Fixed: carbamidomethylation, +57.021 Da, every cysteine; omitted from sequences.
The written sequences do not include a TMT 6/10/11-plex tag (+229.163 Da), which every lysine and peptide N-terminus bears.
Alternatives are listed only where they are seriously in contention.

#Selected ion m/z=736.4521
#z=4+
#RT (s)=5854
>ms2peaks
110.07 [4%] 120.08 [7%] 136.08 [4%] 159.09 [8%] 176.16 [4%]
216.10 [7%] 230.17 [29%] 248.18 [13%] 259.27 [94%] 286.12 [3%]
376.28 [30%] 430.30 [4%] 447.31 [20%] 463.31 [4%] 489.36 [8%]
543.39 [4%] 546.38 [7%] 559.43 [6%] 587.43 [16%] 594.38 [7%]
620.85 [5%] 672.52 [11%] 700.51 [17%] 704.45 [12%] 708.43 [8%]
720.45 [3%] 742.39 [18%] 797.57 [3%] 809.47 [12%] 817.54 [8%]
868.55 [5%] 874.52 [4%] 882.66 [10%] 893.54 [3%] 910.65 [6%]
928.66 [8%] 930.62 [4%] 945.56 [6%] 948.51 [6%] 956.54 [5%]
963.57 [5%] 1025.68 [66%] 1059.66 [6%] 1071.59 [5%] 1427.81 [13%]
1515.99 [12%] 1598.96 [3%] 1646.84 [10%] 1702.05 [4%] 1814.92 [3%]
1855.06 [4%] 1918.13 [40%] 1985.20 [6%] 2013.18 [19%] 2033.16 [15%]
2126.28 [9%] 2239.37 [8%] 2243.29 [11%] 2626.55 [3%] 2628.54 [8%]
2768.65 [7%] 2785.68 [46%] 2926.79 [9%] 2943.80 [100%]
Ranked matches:
  KLPLN(+0.98)SEADVKEILSQLK (99%)
Chemical formula: C122[13C]16H236N26[15N]4O38; Monoisotopic mass: 2941.7875 Da; Precursor mass error: -2.8 ppm; Bond coverage: 13 of 17; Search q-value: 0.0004; Protein: DNA topoisomerase 1 (topA, P39814); Location: 215-232
Labelled peaks: 376.28 [y1] | 489.36 [y2] | 704.45 [y4] | 817.54 [y5] | 930.62 [y6] | 1059.66 [y7] | 1515.99 [y9] | 1702.05 [y11] | 1918.13 [y13] | 2033.16 [y14] | 2243.29 [y16] | 587.43 [b1] | 700.51 [b2] | 797.57 [b3] | 910.65 [b4] | 1025.68 [b5] | 1427.81 [b9] | 2013.18 [b12] | 2126.28 [b13] | 2239.37 [b14] | 447.31 [b4-NH3(2+)] | 559.43 [a1] | 672.52 [a2] | 882.66 [a4] | 1985.20 [a12] | 216.10 [internal SQ] | 230.17 [cleaved tag]

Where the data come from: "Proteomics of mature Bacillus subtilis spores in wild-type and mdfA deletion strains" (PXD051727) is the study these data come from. Species of origin: Bacillus subtilis PY79. The sample: strain: PY79; material: mature spores; extract: high pH reversed-phase peptide fraction; fraction: 7. Proteins were subjected to digestion with trypsin. The spectra were recorded on Orbitrap Fusion.